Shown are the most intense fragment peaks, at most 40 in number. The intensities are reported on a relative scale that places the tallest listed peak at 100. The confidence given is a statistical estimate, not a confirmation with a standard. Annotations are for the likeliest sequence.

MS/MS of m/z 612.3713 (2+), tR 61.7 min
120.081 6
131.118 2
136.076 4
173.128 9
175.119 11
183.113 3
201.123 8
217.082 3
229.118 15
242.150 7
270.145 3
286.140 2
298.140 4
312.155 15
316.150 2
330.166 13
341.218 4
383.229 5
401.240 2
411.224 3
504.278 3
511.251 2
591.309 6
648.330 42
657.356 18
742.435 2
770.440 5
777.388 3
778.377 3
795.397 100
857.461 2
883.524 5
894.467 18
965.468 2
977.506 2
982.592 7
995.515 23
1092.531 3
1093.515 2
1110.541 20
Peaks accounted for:
657.36  y6
770.44  y7 +L
883.52  y8 +L
982.59  y9 +V
242.15  b2 +IQ
341.22  b3 +V
Peptide: IQVLLPGDQLK
Chance of being right: 90%
Could also be: none found
Precursor error: -0.4 ppm
Cleavages seen: 4 of 10
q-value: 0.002

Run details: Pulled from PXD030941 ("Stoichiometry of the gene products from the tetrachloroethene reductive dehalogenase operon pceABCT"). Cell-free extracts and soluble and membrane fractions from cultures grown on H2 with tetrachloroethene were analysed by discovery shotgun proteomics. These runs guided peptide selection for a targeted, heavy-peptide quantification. enzyme=trypsin. Mass spectrometer: Orbitrap Exploris 480.